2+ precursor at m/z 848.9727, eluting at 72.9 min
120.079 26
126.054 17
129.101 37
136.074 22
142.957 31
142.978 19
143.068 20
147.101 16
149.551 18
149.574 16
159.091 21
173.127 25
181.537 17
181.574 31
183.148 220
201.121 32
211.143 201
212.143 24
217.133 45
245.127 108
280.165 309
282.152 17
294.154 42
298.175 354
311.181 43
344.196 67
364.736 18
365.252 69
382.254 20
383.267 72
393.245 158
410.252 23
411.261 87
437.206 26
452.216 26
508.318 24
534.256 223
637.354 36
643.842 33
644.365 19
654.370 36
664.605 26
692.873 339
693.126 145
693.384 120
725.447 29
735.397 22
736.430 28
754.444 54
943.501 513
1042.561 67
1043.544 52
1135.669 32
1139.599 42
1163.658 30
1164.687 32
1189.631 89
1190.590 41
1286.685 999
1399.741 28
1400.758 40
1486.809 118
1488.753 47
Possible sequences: {"PLSLPFVPGRVPPSSF": 0.99}
Molecular formula: C82H125N19O20 | Calculated monoisotopic mass: 1695.9348 Da | Bond coverage: 8 of 15 | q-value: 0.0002 | Taxon: Homo sapiens | Measured neutral mass: 1695.931 Da
Peaks accounted for: 437.21 -> y4 | 534.26 -> y5 | 943.50 -> y9 | 1042.56 -> y10 | 1189.63 -> y11 | 1286.69 -> y12 | 643.84 -> y12++ | 1486.81 -> y14 | 211.14 -> b2 | 298.18 -> b3 | 411.26 -> b4 | 508.32 -> b5 | 754.44 -> b7 | 735.40 -> y14-NH3++ | 280.17 -> b3-H2O | 393.25 -> b4-H2O | 736.43 -> b7-H2O | 183.15 -> a2 | 383.27 -> a4 | 173.13 -> internal LS-CO | 201.12 -> internal LS | 217.13 -> internal PF-CO | 245.13 -> internal PF | 311.18 -> internal PGR | 344.20 -> internal PFV | 410.25 -> internal VPGR | 654.37 -> internal PFVPGR | 120.08 -> imm. F

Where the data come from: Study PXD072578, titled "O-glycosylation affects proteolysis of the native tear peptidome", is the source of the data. The sample material stems from Homo sapiens. Sample details: material: tear fluid; extract: endogenous peptides (10 kDa filtrate). These peptides were analyzed without prior protease digestion. Tandem mass spectra were obtained on Orbitrap Eclipse by means of HCD fragmentation.